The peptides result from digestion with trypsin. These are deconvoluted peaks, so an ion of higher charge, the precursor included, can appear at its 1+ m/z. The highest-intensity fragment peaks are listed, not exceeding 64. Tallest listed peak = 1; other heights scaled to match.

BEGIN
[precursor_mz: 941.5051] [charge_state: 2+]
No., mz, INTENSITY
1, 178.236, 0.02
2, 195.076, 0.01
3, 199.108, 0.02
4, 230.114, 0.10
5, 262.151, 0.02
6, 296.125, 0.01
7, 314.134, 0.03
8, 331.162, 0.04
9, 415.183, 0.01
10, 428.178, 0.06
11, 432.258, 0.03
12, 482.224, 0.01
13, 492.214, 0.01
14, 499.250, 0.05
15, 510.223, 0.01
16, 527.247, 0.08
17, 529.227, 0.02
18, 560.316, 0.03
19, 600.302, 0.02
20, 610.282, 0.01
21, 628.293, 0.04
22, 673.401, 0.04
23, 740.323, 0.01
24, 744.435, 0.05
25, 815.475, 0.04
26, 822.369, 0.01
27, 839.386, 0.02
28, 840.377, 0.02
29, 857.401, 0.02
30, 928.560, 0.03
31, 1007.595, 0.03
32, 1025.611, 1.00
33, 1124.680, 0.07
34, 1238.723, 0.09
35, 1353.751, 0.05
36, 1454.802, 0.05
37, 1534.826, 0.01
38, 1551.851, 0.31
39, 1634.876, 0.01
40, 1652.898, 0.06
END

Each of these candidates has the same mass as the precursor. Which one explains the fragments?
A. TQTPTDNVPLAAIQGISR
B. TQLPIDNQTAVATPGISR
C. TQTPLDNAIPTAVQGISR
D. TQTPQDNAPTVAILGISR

A, i.e. TQTPTDNVPLAAIQGISR.

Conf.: 99%
Marked peaks: 262.15 (y2) | 432.26 (y4) | 560.32 (y5) | 673.40 (y6) | 744.44 (y7) | 815.48 (y8) | 928.56 (y9) | 1025.61 (y10) | 1124.68 (y11) | 1238.72 (y12) | 1353.75 (y13) | 1454.80 (y14) | 1551.85 (y15) | 1652.90 (y16) | 230.11 (b2) | 331.16 (b3) | 857.40 (b8) | 1007.60 (y10-H2O) | 1534.83 (y15-NH3) | 1634.88 (y16-H2O) | 314.13 (b3-NH3) | 740.32 (b7-H2O) | 839.39 (b8-H2O) | 840.38 (b8-NH3) | 199.11 (internal-TP) | 415.18 (internal-TPTD) | 428.18 (internal-PTDN) | 527.25 (internal-PTDNV)